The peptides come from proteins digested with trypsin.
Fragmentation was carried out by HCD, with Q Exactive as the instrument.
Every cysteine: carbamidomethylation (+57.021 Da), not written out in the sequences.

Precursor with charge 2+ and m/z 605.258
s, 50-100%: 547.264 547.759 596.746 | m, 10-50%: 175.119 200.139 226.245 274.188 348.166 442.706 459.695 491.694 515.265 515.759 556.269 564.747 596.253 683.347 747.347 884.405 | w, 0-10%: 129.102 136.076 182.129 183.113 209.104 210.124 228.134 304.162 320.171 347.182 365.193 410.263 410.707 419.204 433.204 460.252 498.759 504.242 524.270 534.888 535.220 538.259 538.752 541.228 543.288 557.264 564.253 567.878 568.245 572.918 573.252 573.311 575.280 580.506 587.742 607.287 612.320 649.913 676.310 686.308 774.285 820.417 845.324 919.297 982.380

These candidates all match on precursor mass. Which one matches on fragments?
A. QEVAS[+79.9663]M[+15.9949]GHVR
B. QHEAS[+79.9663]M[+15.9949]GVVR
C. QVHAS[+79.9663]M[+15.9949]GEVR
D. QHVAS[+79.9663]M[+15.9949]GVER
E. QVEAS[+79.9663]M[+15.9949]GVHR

C. b and y ions that find a matching peak: 3 for A, 3 for B, 11 for C, 8 for D and 5 for E.

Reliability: 0.99
Ions assigned:
p-NH3++ 596.746
p-H2O++ 596.253
p-H3PO4++ 556.269
y(8)++ 491.694
y(8)-H3PO4++ 442.706
y(2) 274.188
y(7)-H3PO4 747.347
y(1) 175.119
y(8)-H3PO4 884.405
a(2) 200.139
b(3)-NH3 348.166
y(8)-CH4SO++ 459.695
b(2)-H2O 210.124
b(3) 365.193
y(6)-H3PO4 676.310
y(6) 774.285
y(8) 982.380
b(3)-H2O 347.182
y(9)++ 541.228
b(2) 228.134
b(8)-NH3 919.297
b(4)-NH3 419.204
y(4) 460.252
y(5) 607.287
y(7) 845.324
HA internal 209.104
y(5)-CH4SO 543.288